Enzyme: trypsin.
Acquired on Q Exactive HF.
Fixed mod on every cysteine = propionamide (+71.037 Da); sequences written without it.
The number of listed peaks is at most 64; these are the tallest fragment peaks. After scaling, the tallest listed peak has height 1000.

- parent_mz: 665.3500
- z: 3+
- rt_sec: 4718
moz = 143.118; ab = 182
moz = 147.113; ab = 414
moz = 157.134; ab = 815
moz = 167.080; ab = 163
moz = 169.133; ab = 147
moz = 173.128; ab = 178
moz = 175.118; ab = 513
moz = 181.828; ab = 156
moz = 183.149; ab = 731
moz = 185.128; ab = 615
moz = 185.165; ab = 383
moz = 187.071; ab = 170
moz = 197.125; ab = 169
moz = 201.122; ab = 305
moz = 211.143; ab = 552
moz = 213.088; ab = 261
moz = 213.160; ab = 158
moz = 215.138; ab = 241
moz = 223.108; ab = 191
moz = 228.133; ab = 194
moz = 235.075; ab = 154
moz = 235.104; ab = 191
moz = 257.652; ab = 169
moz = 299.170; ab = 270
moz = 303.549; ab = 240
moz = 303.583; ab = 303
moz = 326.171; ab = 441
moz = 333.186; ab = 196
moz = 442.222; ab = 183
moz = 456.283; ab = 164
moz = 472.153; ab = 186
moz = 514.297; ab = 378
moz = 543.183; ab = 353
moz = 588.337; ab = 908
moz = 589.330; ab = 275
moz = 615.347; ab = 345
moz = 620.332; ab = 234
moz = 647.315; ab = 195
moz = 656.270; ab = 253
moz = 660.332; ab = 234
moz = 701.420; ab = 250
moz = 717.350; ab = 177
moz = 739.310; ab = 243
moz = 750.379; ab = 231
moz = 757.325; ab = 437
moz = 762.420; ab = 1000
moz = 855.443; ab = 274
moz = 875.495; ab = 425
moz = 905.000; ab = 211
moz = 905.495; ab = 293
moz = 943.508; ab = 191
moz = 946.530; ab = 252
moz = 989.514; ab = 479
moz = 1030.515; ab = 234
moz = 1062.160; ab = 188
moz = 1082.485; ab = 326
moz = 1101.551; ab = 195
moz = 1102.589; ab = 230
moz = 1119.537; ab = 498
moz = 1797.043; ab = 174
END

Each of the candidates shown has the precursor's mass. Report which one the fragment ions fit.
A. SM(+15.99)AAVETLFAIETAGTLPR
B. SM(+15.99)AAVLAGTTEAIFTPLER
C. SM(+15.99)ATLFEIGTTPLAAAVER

(B)
b and y ions matched in the spectrum: 2 for A, 11 for B and 2 for C.

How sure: confident
Peaks accounted for:
ion	m/z
y1	175.118
y4	514.297
y4^2+	257.652
y5	615.347
y6	762.420
y7	875.495
y8	946.530
b2	235.075
b7	660.332
b8	717.350
b12	1119.537
y5-H2O^2+	299.170